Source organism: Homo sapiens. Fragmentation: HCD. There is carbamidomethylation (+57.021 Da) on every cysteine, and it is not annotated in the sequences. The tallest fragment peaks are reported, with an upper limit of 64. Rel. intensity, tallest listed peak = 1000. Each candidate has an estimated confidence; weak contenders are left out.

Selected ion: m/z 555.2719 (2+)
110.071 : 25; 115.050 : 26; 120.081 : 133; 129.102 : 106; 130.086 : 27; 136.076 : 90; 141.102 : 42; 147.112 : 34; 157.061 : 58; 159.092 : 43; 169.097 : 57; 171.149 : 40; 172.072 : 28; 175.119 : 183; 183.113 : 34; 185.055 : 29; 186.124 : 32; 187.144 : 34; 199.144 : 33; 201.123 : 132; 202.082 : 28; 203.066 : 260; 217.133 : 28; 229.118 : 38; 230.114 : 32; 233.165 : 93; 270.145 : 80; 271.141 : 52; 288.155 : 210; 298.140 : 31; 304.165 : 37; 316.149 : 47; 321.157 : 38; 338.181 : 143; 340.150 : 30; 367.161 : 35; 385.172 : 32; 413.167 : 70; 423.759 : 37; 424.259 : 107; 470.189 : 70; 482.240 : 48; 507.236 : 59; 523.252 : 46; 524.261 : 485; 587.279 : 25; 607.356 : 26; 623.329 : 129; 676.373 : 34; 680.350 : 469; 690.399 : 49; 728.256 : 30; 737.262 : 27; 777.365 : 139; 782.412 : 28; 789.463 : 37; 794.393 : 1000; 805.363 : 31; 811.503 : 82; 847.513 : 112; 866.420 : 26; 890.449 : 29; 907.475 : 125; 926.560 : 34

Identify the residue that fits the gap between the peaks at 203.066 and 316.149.
The separation is 113.083, consistent with leucine or isoleucine (L/I) at residue mass 113.084.

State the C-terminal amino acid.
R, arginine.

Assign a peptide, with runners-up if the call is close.
SN[Deamidated]LNGVWYR
Match confidence: 0.99

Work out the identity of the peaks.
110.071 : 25 unknown; 115.050 : 26 unknown; 120.081 : 133 unknown; 129.102 : 106 unknown; 130.086 : 27 unknown; 136.076 : 90 imm. Y; 141.102 : 42 unknown; 147.112 : 34 unknown; 157.061 : 58 unknown; 159.092 : 43 imm. W; 169.097 : 57 unknown; 171.149 : 40 unknown; 172.072 : 28 internal NG; 175.119 : 183 y1; 183.113 : 34 unknown; 185.055 : 29 b2-H2O; 186.124 : 32 unknown; 187.144 : 34 unknown; 199.144 : 33 unknown; 201.123 : 132 internal N[Deamidated]L-CO; 202.082 : 28 unknown; 203.066 : 260 b2; 217.133 : 28 unknown; 229.118 : 38 internal N[Deamidated]L; 230.114 : 32 unknown; 233.165 : 93 unknown; 270.145 : 80 unknown; 271.141 : 52 internal NGV; 288.155 : 210 a3; 298.140 : 31 b3-H2O; 304.165 : 37 unknown; 316.149 : 47 b3; 321.157 : 38 y2-NH3; 338.181 : 143 y2; 340.150 : 30 unknown; 367.161 : 35 unknown; 385.172 : 32 unknown; 413.167 : 70 b4-NH3; 423.759 : 37 unknown; 424.259 : 107 unknown; 470.189 : 70 b5-NH3; 482.240 : 48 unknown; 507.236 : 59 y3-NH3; 523.252 : 46 unknown; 524.261 : 485 y3; 587.279 : 25 unknown; 607.356 : 26 unknown; 623.329 : 129 y4; 676.373 : 34 unknown; 680.350 : 469 y5; 690.399 : 49 unknown; 728.256 : 30 unknown; 737.262 : 27 unknown; 777.365 : 139 y6-NH3; 782.412 : 28 unknown; 789.463 : 37 unknown; 794.393 : 1000 y6; 805.363 : 31 unknown; 811.503 : 82 unknown; 847.513 : 112 unknown; 866.420 : 26 unknown; 890.449 : 29 y7-NH3; 907.475 : 125 y7; 926.560 : 34 unknown

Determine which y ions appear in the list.
y1, y2, y3, y4, y5, y6 and y7.

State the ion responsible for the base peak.
That peak, m/z 794.393, is y6: the last 6 residues (NGVWYR), charge 1+.

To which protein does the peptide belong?
Angiopoietin-related protein 1 (ANGPTL1, O95841), residues 448 to 456 (not unique: other genes encoding it, 1).

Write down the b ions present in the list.
b2 and b3.